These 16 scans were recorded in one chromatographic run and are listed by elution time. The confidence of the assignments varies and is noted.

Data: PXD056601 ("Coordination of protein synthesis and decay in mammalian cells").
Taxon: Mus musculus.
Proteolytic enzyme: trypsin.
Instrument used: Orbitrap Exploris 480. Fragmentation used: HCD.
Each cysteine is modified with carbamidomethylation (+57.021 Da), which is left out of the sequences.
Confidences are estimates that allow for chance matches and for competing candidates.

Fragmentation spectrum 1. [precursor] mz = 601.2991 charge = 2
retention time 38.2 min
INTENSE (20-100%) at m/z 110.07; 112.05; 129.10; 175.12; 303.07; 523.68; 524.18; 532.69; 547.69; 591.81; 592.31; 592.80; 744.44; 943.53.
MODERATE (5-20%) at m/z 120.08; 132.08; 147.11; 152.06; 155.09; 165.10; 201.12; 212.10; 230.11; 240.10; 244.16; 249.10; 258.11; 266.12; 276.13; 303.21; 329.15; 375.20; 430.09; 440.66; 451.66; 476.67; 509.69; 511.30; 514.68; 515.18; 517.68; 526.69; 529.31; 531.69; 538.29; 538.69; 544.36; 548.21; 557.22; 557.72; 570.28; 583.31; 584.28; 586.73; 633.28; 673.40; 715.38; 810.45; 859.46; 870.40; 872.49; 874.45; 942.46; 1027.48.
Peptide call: NQGLREEAER, probability 90%
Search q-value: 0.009; Organism: Mus musculus
Fragment assignments: 175.12 is y1; 592.80 is precursor-17(2+); 942.46 is y8-17; 1027.48 is b9; 375.20 is y3; 633.28 is y5
Probably co-isolated: QEAQAELQKR (2+, m/z 600.82): 258.11 is b2; 303.21 is y2; 329.15 is b3; 544.36 is y4; 673.40 is y5; 744.44 is y6; 872.49 is y7

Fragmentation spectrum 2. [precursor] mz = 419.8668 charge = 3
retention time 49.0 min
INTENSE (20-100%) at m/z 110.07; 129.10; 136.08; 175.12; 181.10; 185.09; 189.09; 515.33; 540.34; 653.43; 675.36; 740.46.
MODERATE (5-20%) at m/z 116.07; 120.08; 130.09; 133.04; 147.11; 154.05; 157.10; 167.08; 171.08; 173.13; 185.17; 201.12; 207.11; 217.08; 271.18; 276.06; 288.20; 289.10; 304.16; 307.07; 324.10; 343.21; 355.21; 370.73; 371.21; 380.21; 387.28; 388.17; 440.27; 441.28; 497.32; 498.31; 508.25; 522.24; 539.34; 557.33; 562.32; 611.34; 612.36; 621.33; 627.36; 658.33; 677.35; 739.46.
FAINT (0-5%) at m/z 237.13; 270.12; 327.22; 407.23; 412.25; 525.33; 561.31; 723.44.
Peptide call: HVAAEEVSMER, probability 90%
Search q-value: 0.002; Organism: Mus musculus
Fragment assignments: 175.12 is y1; 110.07 is immonium H; 522.24 is y4; 508.25 is b5; 304.16 is y2; 237.13 is b2

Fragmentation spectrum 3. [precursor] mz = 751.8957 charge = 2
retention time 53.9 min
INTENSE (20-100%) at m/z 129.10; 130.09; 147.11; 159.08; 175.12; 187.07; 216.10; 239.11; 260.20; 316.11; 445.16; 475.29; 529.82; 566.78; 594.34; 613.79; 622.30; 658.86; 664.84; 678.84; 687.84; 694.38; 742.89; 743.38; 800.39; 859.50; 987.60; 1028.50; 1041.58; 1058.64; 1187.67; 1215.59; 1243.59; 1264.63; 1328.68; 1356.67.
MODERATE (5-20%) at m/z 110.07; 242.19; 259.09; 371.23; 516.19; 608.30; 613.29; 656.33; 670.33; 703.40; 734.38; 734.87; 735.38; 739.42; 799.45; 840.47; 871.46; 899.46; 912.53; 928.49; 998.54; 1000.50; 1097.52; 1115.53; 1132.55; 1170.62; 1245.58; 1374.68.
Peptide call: DAEEAKRVESQLK, probability 99%
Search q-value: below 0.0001; Organism: Mus musculus
Fragment assignments: 743.38 is precursor-17(2+); 147.11 is y1; 129.10 is y1-18; 187.07 is b2; 260.20 is y2; 1243.59 is b11; 694.38 is y12(2+); 159.08 is a2; 1028.50 is b9; 130.09 is y1-17; 316.11 is b3; 475.29 is y4; 622.30 is b11(2+); 742.89 is precursor-18(2+); 1328.68 is a12; 594.34 is y10(2+); 1356.67 is b12; 445.16 is b4; 1058.64 is y9; 678.84 is b12(2+); 859.50 is y7; 1215.59 is a11; 987.60 is y8; 529.82 is y9(2+); 216.10 is internal SQ; 658.86 is y11(2+); 800.39 is b7; 1187.67 is y10; 613.79 is b11-17(2+); 1115.53 is b10; 259.09 is internal EE; 1097.52 is b10-18; 670.33 is b12-17(2+); 1000.50 is a9; 703.40 is y6; 613.29 is b11-18(2+); 899.46 is b8; 242.19 is y2-18; 371.23 is y3-17; 516.19 is b5; 871.46 is a8

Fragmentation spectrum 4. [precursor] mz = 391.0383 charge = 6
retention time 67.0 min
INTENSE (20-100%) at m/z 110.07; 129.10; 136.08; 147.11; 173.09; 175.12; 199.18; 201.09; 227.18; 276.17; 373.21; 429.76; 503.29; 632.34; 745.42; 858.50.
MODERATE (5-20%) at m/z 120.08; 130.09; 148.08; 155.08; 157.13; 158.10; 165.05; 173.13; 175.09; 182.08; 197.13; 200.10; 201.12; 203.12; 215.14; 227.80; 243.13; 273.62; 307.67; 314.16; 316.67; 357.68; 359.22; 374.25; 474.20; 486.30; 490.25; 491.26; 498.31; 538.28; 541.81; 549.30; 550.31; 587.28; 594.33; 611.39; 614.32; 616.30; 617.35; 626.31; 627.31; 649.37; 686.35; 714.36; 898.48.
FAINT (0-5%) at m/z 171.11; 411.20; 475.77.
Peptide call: LDRDSLVHSSPHVALSHVDTR, probability 90%
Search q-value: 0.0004; Organism: Mus musculus
Fragment assignments: 110.07 is immonium H; 276.17 is y2; 175.12 is y1; 587.28 is b5; 314.16 is y5(2+); 627.31 is y5; 714.36 is y6; 898.48 is y8; 201.12 is a2; 357.68 is y6(2+)
Probably co-isolated: AELLLEEAKR (3+, m/z 391.23): 201.09 is b2; 374.25 is y3; 503.29 is y4; 632.34 is y5; 745.42 is y6; 858.50 is y7

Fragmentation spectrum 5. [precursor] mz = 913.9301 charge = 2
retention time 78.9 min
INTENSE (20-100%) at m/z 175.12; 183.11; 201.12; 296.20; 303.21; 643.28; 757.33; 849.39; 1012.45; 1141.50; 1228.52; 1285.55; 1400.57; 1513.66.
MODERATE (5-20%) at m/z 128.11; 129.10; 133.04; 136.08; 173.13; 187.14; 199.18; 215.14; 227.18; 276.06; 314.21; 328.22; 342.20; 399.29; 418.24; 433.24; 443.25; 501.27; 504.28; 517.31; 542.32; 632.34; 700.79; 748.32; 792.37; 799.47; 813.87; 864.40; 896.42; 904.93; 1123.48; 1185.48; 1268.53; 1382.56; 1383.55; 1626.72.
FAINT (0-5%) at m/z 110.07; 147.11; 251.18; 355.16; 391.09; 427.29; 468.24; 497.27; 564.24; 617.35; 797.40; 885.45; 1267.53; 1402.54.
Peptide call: VTLLDGSEYGCDVDKR, probability 99%
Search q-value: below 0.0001
Fragment assignments: 303.21 is y2; 296.20 is b3-18; 1400.57 is y12; 1285.55 is y11; 1012.45 is y8; 849.39 is y7; 201.12 is b2; 1513.66 is y13; 175.12 is y1; 183.11 is b2-18; 1141.50 is y9; 1228.52 is y10; 643.28 is y11(2+); 757.33 is y13(2+); 517.31 is y4; 813.87 is y14(2+); 199.18 is internal LL-28; 215.14 is internal TL; 314.21 is b3; 173.13 is a2; 700.79 is y12(2+); 342.20 is internal LLD; 864.40 is y15(2+); 187.14 is internal TL-28; 418.24 is y3; 1382.56 is y12-18; 227.18 is internal LL; 792.37 is y6; 632.34 is y5; 443.25 is internal TLLD; 1383.55 is y12-17; 904.93 is precursor-18(2+); 748.32 is y13-18(2+); 276.06 is internal CD; 399.29 is a4; 1123.48 is y9-18; 542.32 is b5; 1268.53 is y11-17; 136.08 is immonium Y; 133.04 is immonium C(cam); 328.22 is internal TLL; 1267.53 is y11-18; 427.29 is b4; 797.40 is b8-18

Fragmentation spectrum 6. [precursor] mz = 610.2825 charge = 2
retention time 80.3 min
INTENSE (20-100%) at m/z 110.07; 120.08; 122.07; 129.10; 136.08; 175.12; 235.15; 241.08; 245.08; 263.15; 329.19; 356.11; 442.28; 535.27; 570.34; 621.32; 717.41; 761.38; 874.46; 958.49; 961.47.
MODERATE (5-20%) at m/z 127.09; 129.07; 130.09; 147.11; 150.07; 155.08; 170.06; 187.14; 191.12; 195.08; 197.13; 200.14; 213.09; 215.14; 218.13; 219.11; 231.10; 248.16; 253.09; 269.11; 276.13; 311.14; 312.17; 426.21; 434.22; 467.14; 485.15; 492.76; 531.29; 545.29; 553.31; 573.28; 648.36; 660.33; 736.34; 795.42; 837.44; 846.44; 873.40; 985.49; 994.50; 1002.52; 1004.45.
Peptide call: EEDEFQIPGR, probability 99%
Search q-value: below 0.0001; Organism: Mus musculus
Fragment assignments: 329.19 is y3; 120.08 is immonium F; 717.41 is y6; 570.34 is y5; 442.28 is y4; 175.12 is y1; 961.47 is y8; 356.11 is b3-18; 241.08 is b2-18; 312.17 is y3-17; 231.10 is a2; 485.15 is b4-18; 846.44 is y7; 553.31 is y5-17
Probably co-isolated: AFQLTEENIR (2+, m/z 610.82): 219.11 is b2; 531.29 is y4; 660.33 is y5; 761.38 is y6; 874.46 is y7; 1002.52 is y8

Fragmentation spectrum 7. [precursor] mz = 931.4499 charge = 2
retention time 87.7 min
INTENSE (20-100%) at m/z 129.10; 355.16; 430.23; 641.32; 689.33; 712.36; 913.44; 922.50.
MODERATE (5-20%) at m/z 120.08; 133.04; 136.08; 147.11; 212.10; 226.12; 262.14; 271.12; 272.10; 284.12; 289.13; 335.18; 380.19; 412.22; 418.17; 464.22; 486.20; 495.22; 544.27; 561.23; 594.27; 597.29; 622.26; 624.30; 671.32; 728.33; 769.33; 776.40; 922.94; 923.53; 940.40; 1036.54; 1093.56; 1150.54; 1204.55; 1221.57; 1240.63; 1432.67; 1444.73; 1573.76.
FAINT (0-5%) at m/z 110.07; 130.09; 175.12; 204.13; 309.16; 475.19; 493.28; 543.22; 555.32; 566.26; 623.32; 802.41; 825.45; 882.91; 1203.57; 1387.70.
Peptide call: CKEGFFGNPLAPNPADK, probability 99%
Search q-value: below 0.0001; Organism: Mus musculus
Fragment assignments: 641.32 is y6; 430.23 is y4; 922.50 is y9; 129.10 is y1-18; 712.36 is y7; 940.40 is b8; 1221.57 is b11; 418.17 is b3; 289.13 is b2; 1093.56 is y11; 1240.63 is y12; 212.10 is internal NP; 495.22 is internal PNPAD; 262.14 is y2; 147.11 is y1; 1444.73 is y14; 284.12 is internal PAD; 271.12 is b2-18; 272.10 is b2-17; 622.26 is b5; 1573.76 is y15; 624.30 is y6-17; 769.33 is b6; 120.08 is immonium F; 1150.54 is b10; 133.04 is a1; 544.27 is y5; 1432.67 is b13; 594.27 is a5; 922.94 is precursor-17(2+); 412.22 is y4-18; 380.19 is internal APNP; 1204.55 is b11-17; 1036.54 is y10; 309.16 is internal PNP; 130.09 is y1-17; 623.32 is y6-18; 1387.70 is y13; 475.19 is b4; 1203.57 is b11-18; 825.45 is y8

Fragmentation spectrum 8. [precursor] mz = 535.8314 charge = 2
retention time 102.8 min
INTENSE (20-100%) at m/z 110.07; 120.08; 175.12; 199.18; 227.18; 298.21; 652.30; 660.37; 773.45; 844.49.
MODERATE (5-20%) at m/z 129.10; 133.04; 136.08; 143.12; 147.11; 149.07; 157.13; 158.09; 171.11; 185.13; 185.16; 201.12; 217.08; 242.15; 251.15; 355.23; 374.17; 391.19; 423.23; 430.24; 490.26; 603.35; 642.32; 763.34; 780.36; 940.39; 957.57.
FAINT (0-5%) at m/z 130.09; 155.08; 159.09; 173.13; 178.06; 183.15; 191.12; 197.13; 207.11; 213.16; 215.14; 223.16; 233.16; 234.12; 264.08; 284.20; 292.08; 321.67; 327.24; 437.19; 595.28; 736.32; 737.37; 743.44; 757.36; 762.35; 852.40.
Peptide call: LLALGLVSER, probability 99%
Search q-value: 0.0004; Organism: Mus musculus
Fragment assignments: 844.49 is y8; 660.37 is y6; 199.18 is a2; 227.18 is b2; 773.45 is y7; 175.12 is y1; 298.21 is b3; 490.26 is y4; 157.13 is internal LA-28; 957.57 is y9; 603.35 is y5; 242.15 is internal ALG; 391.19 is y3; 185.13 is internal LA; 185.16 is internal LV-28; 143.12 is internal LG-28; 374.17 is y3-17; 158.09 is y1-17; 355.23 is internal LALG; 171.11 is internal LG; 217.08 is internal SE; 284.20 is internal LGL; 213.16 is internal LV

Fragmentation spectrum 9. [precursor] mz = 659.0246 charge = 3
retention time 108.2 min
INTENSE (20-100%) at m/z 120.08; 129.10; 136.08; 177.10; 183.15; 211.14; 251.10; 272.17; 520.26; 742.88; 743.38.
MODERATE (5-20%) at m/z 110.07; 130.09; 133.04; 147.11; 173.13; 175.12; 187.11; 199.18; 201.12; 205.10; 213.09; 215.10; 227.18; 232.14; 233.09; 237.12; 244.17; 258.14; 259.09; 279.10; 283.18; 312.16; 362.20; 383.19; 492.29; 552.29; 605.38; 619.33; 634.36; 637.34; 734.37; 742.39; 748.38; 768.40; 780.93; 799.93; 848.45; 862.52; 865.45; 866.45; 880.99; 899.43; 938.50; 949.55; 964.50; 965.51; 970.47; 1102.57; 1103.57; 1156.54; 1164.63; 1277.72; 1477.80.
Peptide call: VDSLLESLEKIEKEQSK, probability 90%
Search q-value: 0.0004; Organism: Mus musculus
Fragment assignments: 129.10 is y1-18; 147.11 is y1; 362.20 is y3; 215.10 is b2; 938.50 is y16(2+); 780.93 is y13(2+); 187.11 is a2; 237.12 is y4-18(2+); 880.99 is y15(2+); 130.09 is y1-17; 748.38 is y6

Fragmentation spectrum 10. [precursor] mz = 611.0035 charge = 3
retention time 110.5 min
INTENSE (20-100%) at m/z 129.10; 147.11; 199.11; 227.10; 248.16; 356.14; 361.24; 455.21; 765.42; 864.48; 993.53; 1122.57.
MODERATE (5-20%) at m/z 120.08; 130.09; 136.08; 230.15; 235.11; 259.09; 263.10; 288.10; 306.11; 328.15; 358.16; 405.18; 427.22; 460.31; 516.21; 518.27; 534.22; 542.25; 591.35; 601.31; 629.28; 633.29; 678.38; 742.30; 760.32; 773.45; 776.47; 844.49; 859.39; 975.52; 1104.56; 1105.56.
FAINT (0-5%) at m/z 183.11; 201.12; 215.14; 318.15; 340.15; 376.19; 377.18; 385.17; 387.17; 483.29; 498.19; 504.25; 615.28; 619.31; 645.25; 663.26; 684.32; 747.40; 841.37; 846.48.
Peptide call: LQALQPAAMMPPVPAAPK, probability 60%
Fragment assignments: 147.11 is y1; 129.10 is y1-18; 130.09 is y1-17; 776.47 is y8; 483.29 is y5

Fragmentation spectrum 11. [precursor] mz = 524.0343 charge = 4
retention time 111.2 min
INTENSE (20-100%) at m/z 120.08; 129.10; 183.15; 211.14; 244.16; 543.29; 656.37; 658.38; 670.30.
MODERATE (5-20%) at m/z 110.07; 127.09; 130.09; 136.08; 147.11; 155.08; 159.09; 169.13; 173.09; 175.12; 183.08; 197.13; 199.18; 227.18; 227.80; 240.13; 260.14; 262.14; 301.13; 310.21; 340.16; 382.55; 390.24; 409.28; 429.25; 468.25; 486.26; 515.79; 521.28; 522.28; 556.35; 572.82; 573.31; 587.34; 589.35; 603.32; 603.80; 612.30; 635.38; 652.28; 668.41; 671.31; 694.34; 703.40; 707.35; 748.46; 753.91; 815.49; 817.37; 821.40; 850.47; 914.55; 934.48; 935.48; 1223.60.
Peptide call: EKGLEHVTVDDLVAEITPK, probability 90%
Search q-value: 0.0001; Organism: Mus musculus
Fragment assignments: 129.10 is y1-18; 244.16 is y2; 658.38 is y6; 612.30 is b11(2+); 147.11 is y1; 110.07 is immonium H; 240.13 is b2-18; 130.09 is y1-17; 587.34 is y5; 1223.60 is b11; 694.34 is b6
Probably co-isolated: MKPLVVFVLGGPGAGK (3+, m/z 523.98): 260.14 is b2; 429.25 is y5; 543.29 is y7; 656.37 is y8; 668.41 is b6; 815.49 is b7; 914.55 is b8

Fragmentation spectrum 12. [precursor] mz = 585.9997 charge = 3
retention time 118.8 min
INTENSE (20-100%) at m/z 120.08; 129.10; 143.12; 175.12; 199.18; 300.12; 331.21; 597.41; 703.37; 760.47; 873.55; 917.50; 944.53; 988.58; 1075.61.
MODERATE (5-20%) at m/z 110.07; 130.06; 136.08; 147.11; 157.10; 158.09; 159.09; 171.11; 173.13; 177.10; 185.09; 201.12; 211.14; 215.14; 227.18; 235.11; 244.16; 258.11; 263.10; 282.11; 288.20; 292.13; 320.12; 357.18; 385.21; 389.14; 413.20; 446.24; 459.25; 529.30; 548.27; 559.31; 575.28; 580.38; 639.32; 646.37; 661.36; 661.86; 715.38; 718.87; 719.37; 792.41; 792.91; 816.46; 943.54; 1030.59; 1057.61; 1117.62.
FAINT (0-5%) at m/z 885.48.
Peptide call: NASILLEELDLEKLR, probability 55%
Fragment assignments: 175.12 is y1; 158.09 is a2; 288.20 is y2

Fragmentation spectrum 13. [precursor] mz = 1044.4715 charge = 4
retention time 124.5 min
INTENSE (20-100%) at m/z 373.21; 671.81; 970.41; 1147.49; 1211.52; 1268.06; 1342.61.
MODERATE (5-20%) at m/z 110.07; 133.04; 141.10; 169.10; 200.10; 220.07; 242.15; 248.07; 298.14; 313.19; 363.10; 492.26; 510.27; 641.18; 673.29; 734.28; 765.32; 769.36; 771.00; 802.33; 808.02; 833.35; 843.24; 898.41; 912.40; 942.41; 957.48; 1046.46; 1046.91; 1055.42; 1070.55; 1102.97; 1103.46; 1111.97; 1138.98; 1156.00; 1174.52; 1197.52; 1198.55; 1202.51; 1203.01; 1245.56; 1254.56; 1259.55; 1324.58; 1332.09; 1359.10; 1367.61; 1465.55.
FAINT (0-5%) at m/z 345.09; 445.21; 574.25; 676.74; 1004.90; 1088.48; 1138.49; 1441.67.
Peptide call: CSDYDSDGSHDLIGTFHTTLAQLQAVPAEFECVHPEK, probability 99%
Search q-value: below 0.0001; Organism: Mus musculus
Fragment assignments: 1342.61 is y11; 1211.52 is b22(2+); 671.81 is y11(2+); 1147.49 is b21(2+); 373.21 is y3; 1268.06 is b23(2+); 808.02 is b22(3+); 510.27 is y4; 363.10 is b3; 1203.01 is b22-17(2+); 169.10 is internal PA; 298.14 is internal PAE; 242.15 is internal QL; 1245.56 is y10; 1174.52 is y9; 1367.61 is b25(2+); 141.10 is internal PA-28; 110.07 is immonium H; 1111.97 is b20(2+); 248.07 is b2; 898.41 is y7; 1332.09 is b24(2+); 200.10 is internal AQ; 765.32 is b21(3+); 769.36 is y6; 313.19 is internal LAQ; 133.04 is a1; 220.07 is a2; 1202.51 is b22-18(2+); 492.26 is y4-18; 641.18 is b5; 1102.97 is b20-18(2+); 1259.55 is b23-17(2+); 1324.58 is y11-18; 1465.55 is b13; 843.24 is b7; 1055.42 is b19(2+); 734.28 is internal PAEFEC; 1359.10 is b25-17(2+); 445.21 is internal PAEF; 574.25 is internal PAEFE; 1138.49 is b21-18(2+); 676.74 is b12(2+); 1441.67 is y12; 1004.90 is b18(2+); 345.09 is b3-18

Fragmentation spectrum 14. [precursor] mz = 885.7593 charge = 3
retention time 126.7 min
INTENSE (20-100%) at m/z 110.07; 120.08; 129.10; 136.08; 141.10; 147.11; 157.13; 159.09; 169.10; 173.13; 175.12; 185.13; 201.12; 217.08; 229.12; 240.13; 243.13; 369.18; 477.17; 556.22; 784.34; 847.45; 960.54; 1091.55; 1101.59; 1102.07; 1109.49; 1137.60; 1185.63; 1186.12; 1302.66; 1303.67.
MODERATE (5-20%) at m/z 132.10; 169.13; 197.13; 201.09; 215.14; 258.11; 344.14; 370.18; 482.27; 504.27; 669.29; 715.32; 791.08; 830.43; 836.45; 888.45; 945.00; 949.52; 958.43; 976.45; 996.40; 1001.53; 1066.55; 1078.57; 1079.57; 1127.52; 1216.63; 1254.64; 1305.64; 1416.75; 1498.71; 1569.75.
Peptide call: SISEQELAEVADEYMLSLEENKK, probability 90%
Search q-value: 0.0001; Organism: Mus musculus
Fragment assignments: 173.13 is a2; 129.10 is y1-18; 201.12 is b2; 136.08 is immonium Y; 847.45 is y7; 960.54 is y8; 147.11 is y1; 830.43 is y7-17; 1569.75 is y13; 1498.71 is y12; 1254.64 is y10

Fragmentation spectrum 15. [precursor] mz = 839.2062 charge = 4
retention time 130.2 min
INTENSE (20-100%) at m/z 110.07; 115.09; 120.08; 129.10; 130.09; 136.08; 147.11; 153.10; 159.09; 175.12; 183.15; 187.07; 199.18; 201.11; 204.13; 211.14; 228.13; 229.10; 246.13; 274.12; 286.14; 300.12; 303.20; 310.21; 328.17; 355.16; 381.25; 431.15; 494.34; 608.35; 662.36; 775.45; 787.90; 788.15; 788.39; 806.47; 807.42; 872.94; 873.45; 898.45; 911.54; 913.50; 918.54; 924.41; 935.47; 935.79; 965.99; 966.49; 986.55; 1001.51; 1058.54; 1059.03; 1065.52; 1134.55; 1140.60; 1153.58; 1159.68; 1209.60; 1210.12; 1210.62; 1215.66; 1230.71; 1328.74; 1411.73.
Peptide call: LLNQLQYCEEAGIPLVAIIGEQELKDGVIK, probability 60%
Fragment assignments: 911.54 is y17(2+); 1215.66 is y11; 147.11 is y1; 129.10 is y1-18; 136.08 is immonium Y; 1328.74 is y12; 130.09 is y1-17; 806.47 is y15(2+); 199.18 is a2

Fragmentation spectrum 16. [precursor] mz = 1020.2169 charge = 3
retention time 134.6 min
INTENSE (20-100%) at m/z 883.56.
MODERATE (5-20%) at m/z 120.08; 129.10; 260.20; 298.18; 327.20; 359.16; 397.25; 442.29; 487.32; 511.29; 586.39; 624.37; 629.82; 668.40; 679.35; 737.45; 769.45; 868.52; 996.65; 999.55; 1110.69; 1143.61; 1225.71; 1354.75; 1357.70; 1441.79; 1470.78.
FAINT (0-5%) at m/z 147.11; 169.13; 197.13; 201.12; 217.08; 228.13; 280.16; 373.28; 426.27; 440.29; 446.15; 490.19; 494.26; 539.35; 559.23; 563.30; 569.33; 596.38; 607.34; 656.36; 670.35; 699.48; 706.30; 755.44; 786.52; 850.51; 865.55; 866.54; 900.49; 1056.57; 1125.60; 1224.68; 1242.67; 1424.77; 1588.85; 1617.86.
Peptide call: VPTKLESLMGSVDLFSEDNIPSLVNILK, probability 99%
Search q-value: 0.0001; Organism: Mus musculus
Fragment assignments: 883.56 is y8; 679.35 is b13(2+); 487.32 is y4; 624.37 is internal PSLVNI; 120.08 is immonium F; 1441.79 is y13; 868.52 is b8; 999.55 is b9; 511.29 is internal PSLVN; 1225.71 is y11; 1357.70 is b13; 586.39 is y5; 327.20 is internal PTK; 260.20 is y2; 668.40 is b6; 1110.69 is y10; 996.65 is y9; 129.10 is y1-18; 298.18 is b3; 1143.61 is b11; 442.29 is y8(2+); 1354.75 is y12; 397.25 is internal PSLV; 1470.78 is b14; 147.11 is y1; 446.15 is internal SEDN; 201.12 is internal SL; 866.54 is y8-17; 1125.60 is b11-18; 1588.85 is y14; 755.44 is b7; 563.30 is b11-18(2+); 539.35 is b5; 217.08 is internal ES; 656.36 is internal PTKLES; 1056.57 is b10; 1242.67 is b12; 699.48 is y6; 228.13 is internal NI; 1617.86 is b15; 197.13 is b2; 670.35 is b13-18(2+); 280.16 is b3-18; 440.29 is internal PTKL; 1424.77 is y13-17; 373.28 is y3; 850.51 is b8-18; 169.13 is a2; 865.55 is y8-18; 426.27 is b4